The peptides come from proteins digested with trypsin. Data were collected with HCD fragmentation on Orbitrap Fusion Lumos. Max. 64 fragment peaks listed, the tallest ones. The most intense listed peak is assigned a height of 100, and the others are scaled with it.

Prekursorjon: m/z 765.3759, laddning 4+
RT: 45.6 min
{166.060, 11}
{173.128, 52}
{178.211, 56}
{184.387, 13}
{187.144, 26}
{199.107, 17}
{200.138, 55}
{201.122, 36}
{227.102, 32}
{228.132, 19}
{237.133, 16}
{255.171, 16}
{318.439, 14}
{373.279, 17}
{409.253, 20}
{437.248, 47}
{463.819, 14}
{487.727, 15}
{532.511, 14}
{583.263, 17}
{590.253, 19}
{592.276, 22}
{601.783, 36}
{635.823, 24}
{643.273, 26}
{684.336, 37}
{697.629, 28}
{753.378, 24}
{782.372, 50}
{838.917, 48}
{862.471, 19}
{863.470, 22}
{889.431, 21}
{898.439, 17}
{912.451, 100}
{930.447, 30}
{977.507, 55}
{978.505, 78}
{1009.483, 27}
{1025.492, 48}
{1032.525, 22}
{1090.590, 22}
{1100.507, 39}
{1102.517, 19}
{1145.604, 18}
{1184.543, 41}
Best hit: NIAMHVAASNPEFLDSSEISAEAIEREK
P(correct): 0.90
Alternatives: none close
Modifications: none; Formula: C130H208N36O47S; Calculated mass: 3057.4713 Da; Bonds covered: 7 of 27; Measured neutral mass: 3057.474 Da
Assignments:
y(9)	1032.525
y(10)	1145.604
y(14)^2	782.372
y(15)^2	838.917
y(16)^2	912.451
y(18)^2	1025.492
b(2)	228.132
b(10)	1009.483
b(23)-NH3^2	1184.543
a(2)	200.138